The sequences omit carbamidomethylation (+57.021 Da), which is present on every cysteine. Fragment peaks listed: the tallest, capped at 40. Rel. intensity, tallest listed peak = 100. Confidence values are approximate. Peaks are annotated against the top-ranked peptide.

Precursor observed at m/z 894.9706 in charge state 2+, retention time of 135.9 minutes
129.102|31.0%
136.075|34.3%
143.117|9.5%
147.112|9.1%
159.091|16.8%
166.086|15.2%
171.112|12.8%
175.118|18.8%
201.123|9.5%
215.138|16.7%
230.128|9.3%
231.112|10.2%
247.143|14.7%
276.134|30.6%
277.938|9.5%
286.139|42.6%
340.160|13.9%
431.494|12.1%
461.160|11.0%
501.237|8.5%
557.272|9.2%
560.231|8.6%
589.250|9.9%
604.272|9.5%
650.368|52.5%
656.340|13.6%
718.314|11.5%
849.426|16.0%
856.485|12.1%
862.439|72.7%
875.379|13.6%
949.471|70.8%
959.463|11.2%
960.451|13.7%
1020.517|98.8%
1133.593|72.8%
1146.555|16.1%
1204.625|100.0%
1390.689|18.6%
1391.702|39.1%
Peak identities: {"y11": 1204.63, "y9": 1020.52, "y10": 1133.59, "y7": 862.44, "y8": 949.47, "y5": 650.37, "b3": 286.14, "internal-FQ": 276.13, "y1": 175.12, "y12": 1390.69, "immonium W": 159.09, "b6": 656.34, "b2": 171.11, "a2": 143.12, "internal-IS": 201.12}
Best candidate: VADLWAIASPDFQISR
P(correct): 99%
Mods: none
Theoretical neutral mass: 1787.9206 Da
Mass error: +3.4 ppm
Explained intensity: 64%
Cleavages seen: 10 of 15
Protein: Transmembrane protein (MEDL_47680, A0A8S3TV84)
Location: 35-50
Taxon: Mytilus edulis

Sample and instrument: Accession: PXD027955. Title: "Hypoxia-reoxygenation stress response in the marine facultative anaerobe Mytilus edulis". Species: Mytilus edulis. Conditions of this sample: material: digestive gland mitochondria; extract: phosphoprotein enrichment; treatment: normoxic control. For digestion, trypsin was used. Run on Q Exactive.